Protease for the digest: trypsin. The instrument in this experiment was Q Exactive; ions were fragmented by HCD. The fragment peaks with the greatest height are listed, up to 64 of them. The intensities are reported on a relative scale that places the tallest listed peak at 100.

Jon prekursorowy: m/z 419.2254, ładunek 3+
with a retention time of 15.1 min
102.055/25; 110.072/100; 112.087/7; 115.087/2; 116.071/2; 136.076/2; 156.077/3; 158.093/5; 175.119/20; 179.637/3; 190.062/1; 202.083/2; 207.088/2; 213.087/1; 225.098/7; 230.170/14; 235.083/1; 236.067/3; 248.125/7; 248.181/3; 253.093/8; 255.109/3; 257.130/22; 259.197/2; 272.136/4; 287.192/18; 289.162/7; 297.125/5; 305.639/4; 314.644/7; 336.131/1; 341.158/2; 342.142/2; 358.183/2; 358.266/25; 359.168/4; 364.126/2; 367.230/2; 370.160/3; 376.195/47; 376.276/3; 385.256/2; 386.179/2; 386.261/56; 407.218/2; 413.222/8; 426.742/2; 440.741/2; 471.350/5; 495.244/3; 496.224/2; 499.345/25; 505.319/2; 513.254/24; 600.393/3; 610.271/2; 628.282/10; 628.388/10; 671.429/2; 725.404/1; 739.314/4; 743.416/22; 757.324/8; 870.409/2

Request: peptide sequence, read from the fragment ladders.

The neutral mass of the precursor (m/z 419.2254, 3+) is 1254.654 Da.

y-ion series, C-terminus onward, starting at 19.018 (water plus a proton):
y1 175.119: +156.101 = R
y2 289.162: +114.043 = N
y3 376.195: +87.033 = S
y4 513.254: +137.059 = H
y5 628.282: +115.028 = D
y6 757.324: +129.042 = E
y7 870.409: +113.085 = L/I
From the end of the y ladder to the whole peptide (MH+): 385.25 = possibly R, or G + V, after taking off the terminal +229.16 (order not shown)

b series, N-terminal residue first, counted from a proton (1.007):
b1 287.192: +286.185 = G with the terminal +229.16
b2 386.261: +99.069 = V
b3 499.345: +113.084 = L/I
b4 628.388: +129.043 = E
b5 743.416: +115.028 = D

The match is [TMT6plex]-GVIEDHSNR (calculated mass 1254.652 Da). The mass differences alone cannot distinguish L from I.

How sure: 0.99
Explained peaks: Imm-H = 110.072; b2 = 386.261; y3 = 376.195; a2 = 358.266; b3 = 499.345; Imm-E = 102.055; y4 = 513.254; b5 = 743.416; y4 2+ = 257.130; y1 = 175.119; b1 = 287.192; tag ion = 230.170; b4 = 628.388; y5 = 628.282; precursor-H2O 3+ = 413.222; int(DH) = 253.093; y6 = 757.324; int(HS) = 225.098; y5 2+ = 314.644; y2 = 289.162; y4-H2O 2+ = 248.125; Imm-R-NH3 = 112.087; a3 = 471.350; y1-NH3 = 158.093; y3-NH3 = 359.168; y5-H2O 2+ = 305.639; y6-H2O = 739.314; y2-NH3 = 272.136; a4 = 600.393; y4-H2O = 495.244; y6-H2O 2+ = 370.160; b6 2+ = 440.741; y3-H2O = 358.183; int(SN) = 202.083; y7 = 870.409; y4-NH3 = 496.224; a1 = 259.197; int(HS-H2O) = 207.088; y5-H2O = 610.271; b5-H2O = 725.404